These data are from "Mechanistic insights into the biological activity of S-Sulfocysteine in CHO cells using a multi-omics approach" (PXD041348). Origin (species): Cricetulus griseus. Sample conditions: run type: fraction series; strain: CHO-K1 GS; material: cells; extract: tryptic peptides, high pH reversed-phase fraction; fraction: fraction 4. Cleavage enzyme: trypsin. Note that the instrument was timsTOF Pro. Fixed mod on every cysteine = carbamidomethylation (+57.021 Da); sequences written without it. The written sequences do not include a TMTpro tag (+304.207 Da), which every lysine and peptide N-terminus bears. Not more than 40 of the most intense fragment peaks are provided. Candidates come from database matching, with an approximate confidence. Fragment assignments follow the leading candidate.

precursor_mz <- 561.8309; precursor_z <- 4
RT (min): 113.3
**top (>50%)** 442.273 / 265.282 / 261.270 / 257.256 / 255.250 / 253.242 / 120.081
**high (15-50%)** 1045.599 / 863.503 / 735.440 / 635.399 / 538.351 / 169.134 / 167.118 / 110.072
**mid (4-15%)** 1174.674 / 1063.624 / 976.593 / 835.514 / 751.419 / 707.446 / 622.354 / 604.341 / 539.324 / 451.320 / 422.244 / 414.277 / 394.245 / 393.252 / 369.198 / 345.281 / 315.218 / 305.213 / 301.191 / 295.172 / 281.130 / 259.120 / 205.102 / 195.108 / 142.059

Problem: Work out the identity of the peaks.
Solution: Imm-F at 120.081, b1 at 442.273, b5 at 863.503, Imm-H at 110.072, b4 at 735.440, b7-18 at 1045.599, y2 at 538.351, y3 at 635.399, a1 at 414.277, b6 at 976.593, b2 at 539.324, b7 at 1063.624, a5 at 835.514, a4 at 707.446, y1 at 451.320, tag ion at 305.213, internal PPVQLS at 622.354

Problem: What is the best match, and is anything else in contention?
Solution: HPPVQLSQFISAPSK
Estimated confidence: very strong

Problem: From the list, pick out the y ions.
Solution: y1, y2 and y3.

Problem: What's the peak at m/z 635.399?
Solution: Peak at m/z 635.399, assigned y3: the last 3 residues (PSK), charge 1+.